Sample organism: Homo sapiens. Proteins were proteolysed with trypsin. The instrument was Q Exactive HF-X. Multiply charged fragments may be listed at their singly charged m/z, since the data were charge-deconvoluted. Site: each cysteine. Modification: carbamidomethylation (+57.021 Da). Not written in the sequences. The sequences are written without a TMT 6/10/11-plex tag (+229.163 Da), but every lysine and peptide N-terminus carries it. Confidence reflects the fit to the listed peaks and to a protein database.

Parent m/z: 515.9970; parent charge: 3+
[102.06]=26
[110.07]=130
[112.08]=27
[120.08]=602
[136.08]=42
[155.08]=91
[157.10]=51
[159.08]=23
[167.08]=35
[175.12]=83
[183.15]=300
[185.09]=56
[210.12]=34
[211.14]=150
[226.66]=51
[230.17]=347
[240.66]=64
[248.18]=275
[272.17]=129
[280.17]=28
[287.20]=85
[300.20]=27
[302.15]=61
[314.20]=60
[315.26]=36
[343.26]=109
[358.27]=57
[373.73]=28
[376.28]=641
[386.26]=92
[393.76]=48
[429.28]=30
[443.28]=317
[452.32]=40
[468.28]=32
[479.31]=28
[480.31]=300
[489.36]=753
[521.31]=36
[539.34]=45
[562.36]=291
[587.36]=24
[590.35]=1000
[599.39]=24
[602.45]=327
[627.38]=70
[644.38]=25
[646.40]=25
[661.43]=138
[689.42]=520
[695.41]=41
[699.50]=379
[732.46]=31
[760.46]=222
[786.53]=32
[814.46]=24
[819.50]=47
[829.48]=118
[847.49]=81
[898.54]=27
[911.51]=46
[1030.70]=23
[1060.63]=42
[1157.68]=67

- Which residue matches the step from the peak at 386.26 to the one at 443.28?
  The observed gap, 57.02, agrees with the residue mass of glycine (G), 57.02.

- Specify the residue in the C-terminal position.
  Lysine (K)

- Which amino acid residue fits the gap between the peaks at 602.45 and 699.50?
  The gap equals 97.05 and corresponds to proline (P), which has a residue mass of 97.05.

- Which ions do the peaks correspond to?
  376.28: y1
489.36: y2
602.45: y3
699.50: y4
786.53: y5
287.20: b1
386.26: b2
443.28: b3
590.35: b4
689.42: b5
760.46: b6
847.49: b7
829.48: b7-H2O
358.27: a2
562.36: a4
661.43: a5
732.46: a6
819.50: a7
157.10: internal VG
159.08: internal AS
167.08: internal SP-H2O
183.15: internal PL-CO
185.09: internal SP
211.14: internal PL
120.08: Imm-F
230.17: intact tag

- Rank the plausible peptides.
    GVGFVASPLLK (prob. 99%)

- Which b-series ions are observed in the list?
  b1, b2, b3, b4, b5, b6 and b7.

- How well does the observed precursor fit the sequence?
  Taking 515.9971 as the calculated m/z, the error equals -0.3 ppm.

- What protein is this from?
  Arylsulfatase B (ARSB, P15848), residues 328 to 338.